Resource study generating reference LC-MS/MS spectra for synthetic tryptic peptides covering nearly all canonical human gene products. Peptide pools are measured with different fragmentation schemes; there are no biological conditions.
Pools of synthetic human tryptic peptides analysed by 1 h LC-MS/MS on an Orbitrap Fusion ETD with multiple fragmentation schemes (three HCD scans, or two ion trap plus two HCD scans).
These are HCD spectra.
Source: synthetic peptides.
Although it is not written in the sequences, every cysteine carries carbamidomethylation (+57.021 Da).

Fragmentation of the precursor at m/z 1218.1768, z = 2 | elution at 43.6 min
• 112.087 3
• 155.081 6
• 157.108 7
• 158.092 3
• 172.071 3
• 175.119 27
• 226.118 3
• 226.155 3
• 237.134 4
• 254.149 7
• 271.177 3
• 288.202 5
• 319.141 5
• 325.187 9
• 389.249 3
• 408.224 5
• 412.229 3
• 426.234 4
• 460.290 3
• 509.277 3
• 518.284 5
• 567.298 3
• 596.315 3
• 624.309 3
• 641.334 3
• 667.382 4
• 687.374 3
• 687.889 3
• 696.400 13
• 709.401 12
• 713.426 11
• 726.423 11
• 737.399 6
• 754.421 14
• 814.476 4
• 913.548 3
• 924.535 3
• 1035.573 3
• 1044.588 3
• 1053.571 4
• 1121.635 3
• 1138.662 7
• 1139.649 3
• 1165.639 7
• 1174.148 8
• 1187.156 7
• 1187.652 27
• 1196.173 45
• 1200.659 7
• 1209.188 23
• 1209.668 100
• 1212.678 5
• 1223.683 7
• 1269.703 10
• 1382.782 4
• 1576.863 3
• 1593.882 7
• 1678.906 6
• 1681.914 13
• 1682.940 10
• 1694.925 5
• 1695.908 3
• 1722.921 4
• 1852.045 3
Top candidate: RPASTAGLPTTLGPAMVTPGVATIR, 99%
Theoretical neutral mass: 2434.3366 Da
Error: +1.0 ppm
Cleavages seen: 15 of 24
Neutral mass: 2434.339 Da
Interpreted peaks:
175.119 → y1
288.202 → y2
389.249 → y3
460.290 → y4
713.426 → y7
814.476 → y8
913.548 → y9
1044.588 → y10
1212.678 → y12
1269.703 → y13
1382.782 → y14
1681.914 → y17
1852.045 → y19
412.229 → b4
641.334 → b7
754.421 → b8
1053.571 → b11
1223.683 → b13
1722.921 → b18
157.108 → y1-H2O
158.092 → y1-NH3
271.177 → y2-NH3
696.400 → y7-NH3
237.134 → b2-NH3
567.298 → b6-NH3
624.309 → b7-NH3
737.399 → b8-NH3
1035.573 → b11-H2O
687.374 → b15-H2O 2+
726.423 → a8
1694.925 → a18
1209.188 → p-H2O 2+
1209.668 → p-NH3 2+
155.081 → internal GP
226.118 → internal GPA
254.149 → internal PGV
325.187 → internal PGVA
426.234 → internal PGVAT
112.087 → R-NH3 immonium